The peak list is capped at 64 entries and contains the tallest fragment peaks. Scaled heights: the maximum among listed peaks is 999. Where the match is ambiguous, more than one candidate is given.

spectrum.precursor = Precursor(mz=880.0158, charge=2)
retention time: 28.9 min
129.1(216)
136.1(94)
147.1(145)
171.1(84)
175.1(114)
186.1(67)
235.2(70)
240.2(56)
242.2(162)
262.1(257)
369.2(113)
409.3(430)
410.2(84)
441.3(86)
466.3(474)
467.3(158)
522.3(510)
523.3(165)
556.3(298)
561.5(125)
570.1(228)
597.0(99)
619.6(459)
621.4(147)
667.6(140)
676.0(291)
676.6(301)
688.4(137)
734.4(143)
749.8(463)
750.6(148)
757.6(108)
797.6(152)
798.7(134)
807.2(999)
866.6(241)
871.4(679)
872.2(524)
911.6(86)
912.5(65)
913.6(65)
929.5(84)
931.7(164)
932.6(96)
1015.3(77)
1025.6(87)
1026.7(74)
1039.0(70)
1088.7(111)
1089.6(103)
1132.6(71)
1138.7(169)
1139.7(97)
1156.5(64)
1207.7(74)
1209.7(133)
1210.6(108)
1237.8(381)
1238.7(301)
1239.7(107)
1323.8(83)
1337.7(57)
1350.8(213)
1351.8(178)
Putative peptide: GKVRDKLNNLVLFDK
How sure: 99%
Modified residues: none
Elemental formula: C79H135N23O22
Monoisotopic mass: 1758.0152 Da
Error: +1.0 ppm
Explained intensity: 60%
Cleavages seen: 11 of 14
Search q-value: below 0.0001
Protein match: Small ribosomal subunit protein eS25 (Rps25, P62852)
Location: 38-52
Order not shown by the fragments: G1-K2, V3-R4, K6-L7
Explained peaks:
mz,ion
147.1,y1
262.1,y2
409.3,y3
522.3,y4
621.4,y5
734.4,y6
186.1,b2
441.3,b4
556.3,b5
797.6,b7
911.6,b8
1025.6,b9
1138.7,b10
570.1,b10 2+
1237.8,b11
619.6,b11 2+
1350.8,b12
676.0,b12 2+
749.8,b13 2+
807.2,b14 2+
129.1,y1-H2O
871.4,parent-H2O 2+
410.2,y3 isotope
523.3,y4 isotope
1139.7,b10 isotope
1238.7,b11 isotope
1351.8,b12 isotope

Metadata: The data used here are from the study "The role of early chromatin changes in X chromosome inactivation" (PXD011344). The specimen is from Mus musculus. The sample: strain: TX1072 female embryonic stem cell line or derived clone; material: embryonic stem cell nuclear extract; extract: anti-FLAG immunoprecipitation, on-bead digest. The sample was digested using trypsin. Acquisition details: instrument Orbitrap Fusion, fragmentation HCD. Fragments were measured at unit resolution, so match them within 0.5 m/z.